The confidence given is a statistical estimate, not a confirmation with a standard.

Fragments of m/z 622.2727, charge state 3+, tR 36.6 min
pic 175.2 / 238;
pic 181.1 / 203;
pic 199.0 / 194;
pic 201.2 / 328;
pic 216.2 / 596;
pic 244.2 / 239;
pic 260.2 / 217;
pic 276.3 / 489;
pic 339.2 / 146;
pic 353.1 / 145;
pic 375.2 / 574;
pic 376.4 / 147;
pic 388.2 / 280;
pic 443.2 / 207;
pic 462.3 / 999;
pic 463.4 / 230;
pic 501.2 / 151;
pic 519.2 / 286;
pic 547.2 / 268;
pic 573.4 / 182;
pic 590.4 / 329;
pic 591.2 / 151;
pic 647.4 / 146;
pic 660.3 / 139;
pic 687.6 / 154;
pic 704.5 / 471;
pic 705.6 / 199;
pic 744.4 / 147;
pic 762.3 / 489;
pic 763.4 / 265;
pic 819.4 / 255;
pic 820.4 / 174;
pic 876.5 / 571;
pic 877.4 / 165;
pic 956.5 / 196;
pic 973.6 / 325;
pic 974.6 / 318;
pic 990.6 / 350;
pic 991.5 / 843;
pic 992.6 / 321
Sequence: SQGDMQDLNGN(deam)NQSVTR
Assignment confidence: toss-up, 50%
Other candidates: SQGDMQDLNGNN(deam)QSVTR (long shot, 35%); SQGDMQDLN(deam)GNNQSVTR (long shot, 5%); SQGDMQDLNGNNQ(deam)SVTR (long shot, 5%)
The site of the modification is ambiguous.
Precursor neutral mass: 1863.796 Da
Peak labels, taking the likeliest candidate: y1 = 175.2; b2 = 216.2; b5^2 = 260.2; y2 = 276.3; y6^2 = 353.1; y3 = 375.2; y3 M+1 = 376.4; b4 = 388.2; y4 = 462.3; y4 M+1 = 463.4; b5 = 519.2; y5-NH3 = 573.4; y5 = 590.4; b6 = 647.4; y6 = 704.5; y6 M+1 = 705.6; b7-H2O = 744.4; b7 = 762.3; b7 M+1 = 763.4; y7 = 819.4; y7 M+1 = 820.4; y8 = 876.5; y8 M+1 = 877.4; y9 = 990.6

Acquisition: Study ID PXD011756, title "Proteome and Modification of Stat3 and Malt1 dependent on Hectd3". The biological source of the sample is Homo sapiens. The sample: strain: HEK293T; material: cells; treatment: Xpress-Hectd3 co-transfection; bait: Flag-Stat3 with HA-ubiquitin; extract: anti-Flag immunoprecipitation. The protein sample was treated with trypsin for digestion. Run on LTQ FT, fragmented with HCD. Fragment masses are of low resolution, good to about 0.5 m/z.